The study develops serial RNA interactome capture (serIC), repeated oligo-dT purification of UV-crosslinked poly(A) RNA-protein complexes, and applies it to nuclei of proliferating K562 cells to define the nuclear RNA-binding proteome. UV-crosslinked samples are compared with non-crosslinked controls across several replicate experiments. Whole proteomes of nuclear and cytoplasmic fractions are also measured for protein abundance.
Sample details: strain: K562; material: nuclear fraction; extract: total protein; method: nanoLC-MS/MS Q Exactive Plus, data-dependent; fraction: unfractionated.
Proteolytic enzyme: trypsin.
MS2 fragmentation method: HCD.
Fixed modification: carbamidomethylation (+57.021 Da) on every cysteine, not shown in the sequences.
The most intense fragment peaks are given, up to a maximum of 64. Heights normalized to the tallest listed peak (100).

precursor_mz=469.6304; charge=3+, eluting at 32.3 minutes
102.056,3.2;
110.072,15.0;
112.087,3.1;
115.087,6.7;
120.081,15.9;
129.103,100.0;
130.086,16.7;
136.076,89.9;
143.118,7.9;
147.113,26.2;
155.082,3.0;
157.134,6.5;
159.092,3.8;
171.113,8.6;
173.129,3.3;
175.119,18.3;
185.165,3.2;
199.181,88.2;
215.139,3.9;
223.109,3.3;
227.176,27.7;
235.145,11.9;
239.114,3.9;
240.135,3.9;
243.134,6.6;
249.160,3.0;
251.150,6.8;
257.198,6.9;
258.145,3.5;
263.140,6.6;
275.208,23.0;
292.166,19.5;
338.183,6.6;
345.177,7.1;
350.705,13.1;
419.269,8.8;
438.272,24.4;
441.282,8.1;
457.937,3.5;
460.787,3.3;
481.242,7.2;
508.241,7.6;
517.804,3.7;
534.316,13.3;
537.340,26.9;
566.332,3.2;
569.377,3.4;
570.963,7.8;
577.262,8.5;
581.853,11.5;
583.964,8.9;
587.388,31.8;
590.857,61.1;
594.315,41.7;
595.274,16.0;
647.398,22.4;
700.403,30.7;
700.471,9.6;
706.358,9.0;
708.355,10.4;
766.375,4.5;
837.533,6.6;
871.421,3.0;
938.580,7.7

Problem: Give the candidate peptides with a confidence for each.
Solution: LLLETHLPSKKK (very strong, 99%)

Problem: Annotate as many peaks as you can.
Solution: 147.113 is y1; 275.208 is y2; 587.388 is y5; 700.471 is y6; 837.533 is y7; 419.269 is y7^2; 938.580 is y8; 534.316 is y9^2; 590.857 is y10^2; 647.398 is y11^2; 227.176 is b2; 129.103 is y1-H2O; 130.086 is y1-NH3; 257.198 is y2-H2O; 569.377 is y5-H2O; 460.787 is y8-H2O^2; 581.853 is y10-H2O^2; 199.181 is a2; 441.282 is int PSKK; 481.242 is int LETH; 102.056 is imm. E; 110.072 is imm. H

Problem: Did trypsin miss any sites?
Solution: The peptide has 2, after K10 and K11.

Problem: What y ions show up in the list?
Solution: y1, y2, y5, y6, y7, y8, y9, y10 and y11.

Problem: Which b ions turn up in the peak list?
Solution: b2.

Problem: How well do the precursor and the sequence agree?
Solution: Using the theoretical m/z of 469.6292, one obtains an error of +2.6 ppm.